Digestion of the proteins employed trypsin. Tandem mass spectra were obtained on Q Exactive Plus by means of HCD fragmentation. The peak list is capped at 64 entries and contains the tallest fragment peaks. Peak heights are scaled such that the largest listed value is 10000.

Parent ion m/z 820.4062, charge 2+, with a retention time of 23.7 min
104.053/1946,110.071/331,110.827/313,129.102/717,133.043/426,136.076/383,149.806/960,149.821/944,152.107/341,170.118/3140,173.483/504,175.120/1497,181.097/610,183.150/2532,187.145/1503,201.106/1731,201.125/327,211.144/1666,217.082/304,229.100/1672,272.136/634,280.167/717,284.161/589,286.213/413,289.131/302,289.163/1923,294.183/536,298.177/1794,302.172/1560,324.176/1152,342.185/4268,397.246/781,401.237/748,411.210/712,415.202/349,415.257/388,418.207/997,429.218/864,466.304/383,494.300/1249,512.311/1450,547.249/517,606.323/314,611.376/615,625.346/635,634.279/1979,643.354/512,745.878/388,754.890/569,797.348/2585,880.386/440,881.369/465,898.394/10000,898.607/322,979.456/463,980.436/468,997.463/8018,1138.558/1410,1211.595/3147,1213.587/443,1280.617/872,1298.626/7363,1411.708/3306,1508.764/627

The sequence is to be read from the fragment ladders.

The precursor, m/z 820.4062 with charge state 2+, has neutral mass 1638.798 Da.

y ions: C-terminus first, starting mass water plus a proton (19.018):
y1 175.120: +156.102 = R
y2 289.163: +114.043 = N
y3 418.207: +129.044 = E
y4 547.249: +129.042 = E
y5 634.279: +87.030 = S
y6 797.348: +163.069 = Y
y7 898.394: +101.046 = T
y8 997.463: +99.069 = V
y 1211.595: +214.132 = a gap (could be L/I + T, in either order)
y 1298.626: +87.031 = S
y 1411.708: +113.082 = L/I
y 1508.764: +97.056 = P
Last y ion to MH+: 131.04 = M

b series | from N-terminus | start H+ (1.007):
b2 229.100: +228.093 = a gap (could be D + L/I, or E + V, or M + P, or N + N, in either order)
b3 342.185: +113.085 = L/I
b4 429.218: +87.033 = S
b 643.354: +214.136 = a gap (could be L/I + T, in either order)

From these steps alone: MPLS{214.136}VTYSEENR. L = Leu or Ile.

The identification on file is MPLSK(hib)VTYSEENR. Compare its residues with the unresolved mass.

- K(hib): calculated 214.132, observed 214.136
Peptide mass: 1638.792 Da (calculated).

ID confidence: 90%
Peak assignments:
* 175.120 = y1 +R
* 289.163 = y2 +N
* 418.207 = y3 +E
* 547.249 = y4 +E
* 634.279 = y5 +S
* 797.348 = y6 +Y
* 898.394 = y7 +T
* 997.463 = y8 +V
* 1211.595 = y9 +K(hib)
* 1298.626 = y10 +S
* 1411.708 = y11 +L
* 1508.764 = y12 +P
* 754.890 = y12^2
* 229.100 = b2 +MP
* 342.185 = b3 +L
* 429.218 = b4 +S
* 643.354 = b5 +K(hib)
* 272.136 = y2-NH3
* 880.386 = y7-H2O
* 881.369 = y7-NH3
* 979.456 = y8-H2O
* 980.436 = y8-NH3
* 1280.617 = y10-H2O
* 745.878 = y12-H2O^2
* 324.176 = b3-H2O
* 411.210 = b4-H2O
* 625.346 = b5-H2O
* 201.106 = a2
* 183.150 = int(PL-CO)
* 201.125 = int(LS)
* 211.144 = int(PL)
* 217.082 = int(SE)
* 280.167 = int(PLS-H2O)
* 284.161 = int(SK(hib)-H2O)
* 298.177 = int(PLS)
* 302.172 = int(SK(hib))
* 397.246 = int(LSK(hib)-H2O)
* 415.257 = int(LSK(hib))
* 512.311 = int(PLSK(hib))
* 611.376 = int(PLSK(hib)V)
* 104.053 = Imm-M
* 136.076 = Imm-Y